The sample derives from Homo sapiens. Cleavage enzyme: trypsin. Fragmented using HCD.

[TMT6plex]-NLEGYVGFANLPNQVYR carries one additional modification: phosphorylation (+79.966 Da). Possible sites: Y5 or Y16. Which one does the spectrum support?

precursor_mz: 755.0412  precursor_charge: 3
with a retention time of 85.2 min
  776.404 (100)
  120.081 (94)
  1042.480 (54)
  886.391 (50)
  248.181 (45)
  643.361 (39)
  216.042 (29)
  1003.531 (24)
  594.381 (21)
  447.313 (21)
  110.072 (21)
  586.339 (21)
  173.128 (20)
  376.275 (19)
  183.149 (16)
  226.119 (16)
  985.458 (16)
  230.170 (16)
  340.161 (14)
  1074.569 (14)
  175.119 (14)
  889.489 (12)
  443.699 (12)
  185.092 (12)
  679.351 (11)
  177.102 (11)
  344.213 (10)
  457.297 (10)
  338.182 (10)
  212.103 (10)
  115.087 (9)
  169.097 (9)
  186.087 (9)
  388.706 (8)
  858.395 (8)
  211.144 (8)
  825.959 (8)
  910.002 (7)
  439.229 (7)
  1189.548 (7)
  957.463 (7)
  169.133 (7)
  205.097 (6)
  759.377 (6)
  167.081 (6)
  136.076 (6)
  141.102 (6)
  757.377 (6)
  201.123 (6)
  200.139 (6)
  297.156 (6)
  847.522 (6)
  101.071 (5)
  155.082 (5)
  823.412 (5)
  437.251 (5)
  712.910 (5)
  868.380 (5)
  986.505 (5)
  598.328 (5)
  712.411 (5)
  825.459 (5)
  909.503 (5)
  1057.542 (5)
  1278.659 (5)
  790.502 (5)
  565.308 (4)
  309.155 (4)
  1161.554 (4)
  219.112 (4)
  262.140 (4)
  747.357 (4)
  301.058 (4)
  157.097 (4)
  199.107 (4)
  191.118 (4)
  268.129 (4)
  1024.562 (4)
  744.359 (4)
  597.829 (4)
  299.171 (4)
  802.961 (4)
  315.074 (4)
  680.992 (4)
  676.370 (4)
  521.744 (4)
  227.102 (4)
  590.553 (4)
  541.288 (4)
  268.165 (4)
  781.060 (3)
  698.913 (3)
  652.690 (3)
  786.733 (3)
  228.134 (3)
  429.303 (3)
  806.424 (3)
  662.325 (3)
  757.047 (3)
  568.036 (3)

y6 at 776.404, b5 at 886.391 and b7 at 1042.480 can be explained by Y5 but not by Y16. The modification is placed on Y5, which gives [TMT6plex]-NLEGY[Phospho]VGFANLPNQVYR.

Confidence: 99%
Matched peaks:
101.071	immonium Q
120.081	immonium F
136.076	immonium Y
157.097	VG internal
175.119	y1
177.102	GF-CO internal
183.149	LP-CO internal
186.087	AN internal
191.118	FA-CO internal
200.139	NL-CO internal
205.097	GF internal
211.144	LP internal
212.103	PN internal
216.042	immonium Y(ph)
219.112	FA internal
228.134	NL internal
230.170	cleaved tag
299.171	ANL internal
301.058	GY[Phospho] internal
338.182	y2
340.161	PNQ internal
344.213	b1
388.706	y6^2
429.303	a2
437.251	y3
439.229	NLPN internal
457.297	b2
565.308	y4
586.339	b3
643.361	b4
662.325	y5-NH3
679.351	y5
759.377	y6-NH3
776.404	y6
858.395	a5
868.380	b5-H2O
886.391	b5
889.489	y7
957.463	a6
985.458	b6
986.505	y8-NH3
1003.531	y8
1042.480	b7
1057.542	y9-NH3
1074.569	y9
1161.554	a8
1189.548	b8
1278.659	y11